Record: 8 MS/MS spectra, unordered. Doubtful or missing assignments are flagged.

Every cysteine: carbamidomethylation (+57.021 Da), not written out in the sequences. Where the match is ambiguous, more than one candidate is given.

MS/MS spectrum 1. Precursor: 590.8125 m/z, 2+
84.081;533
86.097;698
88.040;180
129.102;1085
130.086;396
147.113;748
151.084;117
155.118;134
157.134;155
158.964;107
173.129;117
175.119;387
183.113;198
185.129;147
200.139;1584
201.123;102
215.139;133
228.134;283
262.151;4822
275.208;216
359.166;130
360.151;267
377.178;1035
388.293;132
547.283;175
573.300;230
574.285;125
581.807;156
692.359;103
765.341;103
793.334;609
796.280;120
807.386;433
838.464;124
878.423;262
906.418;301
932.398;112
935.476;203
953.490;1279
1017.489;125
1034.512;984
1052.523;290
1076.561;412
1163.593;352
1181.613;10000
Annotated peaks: 84.081 -> imm(K-NH3), 86.097 -> imm(L/I), 88.040 -> imm(D), 129.102 -> y1-H2O, 130.086 -> y1-NH3, 147.113 -> y1, 200.139 -> a2, 228.134 -> b2, 275.208 -> y2, 388.293 -> y3, 581.807 -> prec-H2O++, 765.341 -> a7, 793.334 -> b7, 838.464 -> y7, 878.423 -> a8, 906.418 -> b8, 935.476 -> y8-H2O, 953.490 -> y8, 1017.489 -> b9-NH3, 1034.512 -> b9
Matches:
- NIDEVAELKK with a sodium ion in place of a proton (+21.982 Da); the site is not settled: strong, 90%

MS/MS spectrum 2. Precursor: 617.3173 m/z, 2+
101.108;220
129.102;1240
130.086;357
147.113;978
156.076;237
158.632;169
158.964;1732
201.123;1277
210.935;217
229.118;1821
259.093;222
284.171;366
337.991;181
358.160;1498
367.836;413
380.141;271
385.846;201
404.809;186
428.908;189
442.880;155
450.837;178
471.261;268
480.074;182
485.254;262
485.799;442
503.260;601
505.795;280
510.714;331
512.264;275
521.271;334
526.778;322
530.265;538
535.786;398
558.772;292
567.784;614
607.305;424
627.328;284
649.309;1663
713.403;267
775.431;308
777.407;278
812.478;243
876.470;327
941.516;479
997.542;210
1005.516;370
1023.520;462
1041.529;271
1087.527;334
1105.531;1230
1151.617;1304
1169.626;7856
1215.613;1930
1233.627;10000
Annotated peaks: nothing assigned
Matches: no reliable match

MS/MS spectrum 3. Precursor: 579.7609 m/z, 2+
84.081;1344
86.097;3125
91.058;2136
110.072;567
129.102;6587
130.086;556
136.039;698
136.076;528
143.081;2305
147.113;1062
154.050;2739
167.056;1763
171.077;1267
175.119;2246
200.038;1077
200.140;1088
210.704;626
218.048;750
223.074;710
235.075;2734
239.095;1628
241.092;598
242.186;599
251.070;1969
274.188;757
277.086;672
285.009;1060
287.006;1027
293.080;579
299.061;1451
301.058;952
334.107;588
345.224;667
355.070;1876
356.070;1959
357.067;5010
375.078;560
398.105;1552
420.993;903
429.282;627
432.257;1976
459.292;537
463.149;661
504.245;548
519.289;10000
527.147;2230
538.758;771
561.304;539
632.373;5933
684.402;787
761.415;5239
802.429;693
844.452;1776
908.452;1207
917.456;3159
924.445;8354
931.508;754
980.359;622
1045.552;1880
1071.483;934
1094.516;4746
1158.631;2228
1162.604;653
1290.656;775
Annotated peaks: 86.097 -> imm(L/I), 171.077 -> b2-CH4SO, 175.119 -> y1, 235.075 -> b2, 274.188 -> y2, 334.107 -> b3-CH4SO, 345.224 -> y3, 398.105 -> b3, 432.257 -> y4, 463.149 -> b4-CH4SO, 519.289 -> y5, 527.147 -> b4, 632.373 -> y6, 761.415 -> y7, 924.445 -> y8, 1071.483 -> y9
Matches:
- SM[Oxidation]M[Dioxidation]EISSAVR: strong, 90%

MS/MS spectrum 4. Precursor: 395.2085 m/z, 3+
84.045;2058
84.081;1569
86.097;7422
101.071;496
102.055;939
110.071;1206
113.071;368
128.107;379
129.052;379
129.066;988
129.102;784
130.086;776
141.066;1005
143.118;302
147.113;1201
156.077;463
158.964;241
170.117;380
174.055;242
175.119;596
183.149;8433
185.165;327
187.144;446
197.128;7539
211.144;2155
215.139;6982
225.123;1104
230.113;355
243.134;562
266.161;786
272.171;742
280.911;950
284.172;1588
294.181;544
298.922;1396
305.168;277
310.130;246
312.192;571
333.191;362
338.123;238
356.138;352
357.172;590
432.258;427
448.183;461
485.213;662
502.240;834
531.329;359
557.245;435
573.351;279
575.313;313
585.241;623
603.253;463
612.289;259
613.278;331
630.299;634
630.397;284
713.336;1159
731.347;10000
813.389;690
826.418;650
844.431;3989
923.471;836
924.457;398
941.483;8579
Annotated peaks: 84.045 -> imm(E-H2O), 84.081 -> imm(K-NH3), 86.097 -> imm(L/I), 101.071 -> imm(Q), 102.055 -> a1, 110.071 -> imm(H), 129.102 -> y1-H2O, 130.086 -> y1-NH3, 147.113 -> y1, 183.149 -> internal LP-CO, 211.144 -> internal LP, 215.139 -> a2, 225.123 -> b2-H2O, 230.113 -> internal TQ, 243.134 -> b2, 266.161 -> y2-H2O, 284.172 -> y2, 312.192 -> a3, 356.138 -> internal W[Dioxidation]H, 357.172 -> y5-H2O++, 448.183 -> internal TQW[Dioxidation], 485.213 -> y3-NH3, 502.240 -> y3, 585.241 -> internal TQW[Dioxidation]H, 612.289 -> y4-H2O, 613.278 -> y4-NH3, 630.299 -> y4, 713.336 -> y5-H2O, 731.347 -> y5, 826.418 -> y6-H2O, 844.431 -> y6, 923.471 -> y7-H2O, 924.457 -> y7-NH3, 941.483 -> y7
Matches:
- ELPITQW[Dioxidation]HK: strong, 90%

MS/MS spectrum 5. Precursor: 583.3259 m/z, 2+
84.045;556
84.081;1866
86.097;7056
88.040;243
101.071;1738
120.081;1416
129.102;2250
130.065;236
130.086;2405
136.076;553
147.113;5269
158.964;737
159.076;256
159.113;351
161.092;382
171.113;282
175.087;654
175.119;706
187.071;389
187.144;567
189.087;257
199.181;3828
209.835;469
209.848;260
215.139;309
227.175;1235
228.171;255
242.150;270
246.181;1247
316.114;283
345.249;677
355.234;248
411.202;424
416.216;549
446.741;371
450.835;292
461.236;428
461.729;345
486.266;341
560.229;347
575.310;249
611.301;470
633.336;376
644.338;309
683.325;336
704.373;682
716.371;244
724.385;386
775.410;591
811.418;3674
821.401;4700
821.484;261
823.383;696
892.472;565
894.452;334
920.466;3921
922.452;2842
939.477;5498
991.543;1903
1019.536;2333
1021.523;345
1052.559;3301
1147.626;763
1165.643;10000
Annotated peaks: 84.045 -> imm(E-H2O), 84.081 -> imm(K-NH3), 86.097 -> imm(L/I), 101.071 -> imm(Q), 129.102 -> y1-H2O, 130.086 -> y1-NH3, 147.113 -> y1, 199.181 -> a2, 227.175 -> b2, 228.171 -> y2-H2O, 242.150 -> internal LQ, 246.181 -> y2, 345.249 -> y3, 355.234 -> b3, 461.236 -> y8-H2O++, 461.729 -> y8-NH3++, 611.301 -> y5, 724.385 -> y6, 811.418 -> y7, 821.401 -> b7, 892.472 -> a8, 920.466 -> b8, 922.452 -> y8-NH3, 939.477 -> y8, 991.543 -> a9, 1019.536 -> b9, 1052.559 -> y9, 1165.643 -> prec
Matches:
- LLQSIEDVVK and a sodium ion in place of a proton (+21.982 Da), position not fixed by the fragments: strong, 90%

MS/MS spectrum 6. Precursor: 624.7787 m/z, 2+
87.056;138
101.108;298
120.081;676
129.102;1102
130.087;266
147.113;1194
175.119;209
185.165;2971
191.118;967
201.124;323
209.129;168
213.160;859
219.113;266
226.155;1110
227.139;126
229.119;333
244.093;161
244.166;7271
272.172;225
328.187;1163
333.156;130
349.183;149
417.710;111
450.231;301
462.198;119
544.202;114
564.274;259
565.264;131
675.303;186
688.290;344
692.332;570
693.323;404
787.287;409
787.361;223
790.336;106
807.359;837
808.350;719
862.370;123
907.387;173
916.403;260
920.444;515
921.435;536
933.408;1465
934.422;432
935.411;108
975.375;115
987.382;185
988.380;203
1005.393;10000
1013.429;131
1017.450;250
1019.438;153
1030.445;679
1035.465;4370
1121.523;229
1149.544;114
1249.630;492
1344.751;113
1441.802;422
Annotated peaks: 87.056 -> imm(N), 101.108 -> imm(K), 120.081 -> imm(F), 129.102 -> y1-H2O, 130.087 -> y1-NH3, 147.113 -> y1, 191.118 -> a2, 201.124 -> internal EV-CO, 219.113 -> b2, 226.155 -> y2-H2O, 227.139 -> y2-NH3, 229.119 -> internal EV, 244.093 -> internal NE, 244.166 -> y2, 333.156 -> b3, 462.198 -> b4, 688.290 -> y6, 787.361 -> y7, 916.403 -> y8, 987.382 -> b9-H2O, 988.380 -> b9-H2O M+1, 1005.393 -> b9, 1030.445 -> y9
Matches:
- AFNEVYGSDPK + a sodium ion in place of a proton (+21.982 Da) (site open): strong, 90%

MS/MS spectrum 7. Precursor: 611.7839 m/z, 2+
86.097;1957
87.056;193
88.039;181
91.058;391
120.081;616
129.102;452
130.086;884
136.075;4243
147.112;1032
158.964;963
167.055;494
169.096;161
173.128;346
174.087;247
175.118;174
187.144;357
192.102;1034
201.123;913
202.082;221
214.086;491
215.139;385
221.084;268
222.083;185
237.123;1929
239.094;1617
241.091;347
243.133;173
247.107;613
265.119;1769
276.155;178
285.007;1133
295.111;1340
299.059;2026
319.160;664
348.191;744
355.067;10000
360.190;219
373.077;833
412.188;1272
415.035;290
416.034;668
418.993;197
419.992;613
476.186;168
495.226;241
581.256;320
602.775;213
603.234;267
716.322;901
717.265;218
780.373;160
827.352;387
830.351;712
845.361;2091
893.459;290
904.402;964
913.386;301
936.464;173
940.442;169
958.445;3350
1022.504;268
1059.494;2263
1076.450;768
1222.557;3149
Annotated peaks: 86.097 -> imm(L/I), 88.039 -> imm(D), 120.081 -> imm(F), 129.102 -> y1-H2O, 130.086 -> y1-NH3, 136.075 -> imm(Y), 147.112 -> y1, 187.144 -> internal TI-CO, 215.139 -> internal TI, 237.123 -> a2, 243.133 -> internal IE, 247.107 -> b2-H2O, 265.119 -> b2, 319.160 -> y3, 360.190 -> b3-H2O, 602.775 -> prec-H2O++, 603.234 -> y5, 716.322 -> y6, 827.352 -> y7-H2O, 845.361 -> y7, 904.402 -> b7, 940.442 -> y8-H2O, 958.445 -> y8, 1059.494 -> y9, 1076.450 -> b9, 1222.557 -> prec
Matches:
- YTIEIFDGDK with a sodium ion in place of a proton (+21.982 Da); the site is not settled: strong, 90%

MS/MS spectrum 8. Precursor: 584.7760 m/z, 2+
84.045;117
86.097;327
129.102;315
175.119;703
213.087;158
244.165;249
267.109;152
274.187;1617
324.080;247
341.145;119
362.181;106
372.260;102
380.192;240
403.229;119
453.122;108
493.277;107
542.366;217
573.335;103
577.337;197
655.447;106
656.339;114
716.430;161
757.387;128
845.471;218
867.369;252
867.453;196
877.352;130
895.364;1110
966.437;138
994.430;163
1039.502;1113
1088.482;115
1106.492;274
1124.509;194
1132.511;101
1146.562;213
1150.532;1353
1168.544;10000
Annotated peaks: 84.045 -> imm(E-H2O), 86.097 -> imm(L/I), 175.119 -> y1, 274.187 -> y2, 324.080 -> b3, 403.229 -> y3, 453.122 -> b4, 716.430 -> y6, 845.471 -> y7, 867.369 -> a8, 877.352 -> b8-H2O, 895.364 -> b8, 966.437 -> a9, 994.430 -> b9, 1039.502 -> y9, 1168.544 -> prec
Matches:
- EGDEVTIEVR, carrying a sodium ion in place of a proton (+21.982 Da) at an undetermined site: strong, 90%

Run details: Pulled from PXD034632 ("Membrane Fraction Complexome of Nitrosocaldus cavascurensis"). Sample organism: Candidatus Nitrosocaldus cavascurensis. The protease used was trypsin. The spectra were recorded on Q Exactive HF. The peak lists were processed by MaxQuant, which moves fragments of known charge to their 1+ m/z.